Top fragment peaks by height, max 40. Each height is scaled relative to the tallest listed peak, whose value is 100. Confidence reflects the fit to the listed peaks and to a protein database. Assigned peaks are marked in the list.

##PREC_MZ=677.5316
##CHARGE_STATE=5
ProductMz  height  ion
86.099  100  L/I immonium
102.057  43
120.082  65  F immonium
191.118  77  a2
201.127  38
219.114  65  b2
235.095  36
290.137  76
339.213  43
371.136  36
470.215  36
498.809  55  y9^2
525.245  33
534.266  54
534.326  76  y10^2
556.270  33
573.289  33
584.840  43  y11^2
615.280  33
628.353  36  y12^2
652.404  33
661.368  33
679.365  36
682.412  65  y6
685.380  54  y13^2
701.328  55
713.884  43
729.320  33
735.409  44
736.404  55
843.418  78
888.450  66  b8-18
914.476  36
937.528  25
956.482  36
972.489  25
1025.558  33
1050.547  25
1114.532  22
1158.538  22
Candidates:
- AFAM(+15.99)IIDKLEEDISSSM(+15.99)TNSTAASRPPVTLR, probability 60%
Measured neutral mass: 3382.622 Da

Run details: Organism(s): Homo sapiens. Experimental condition: strain: 201B7 induced pluripotent stem cell line (passage 32); material: cell lysate tryptic digest. Cleaved with trypsin. Which instrument? TripleTOF 5600.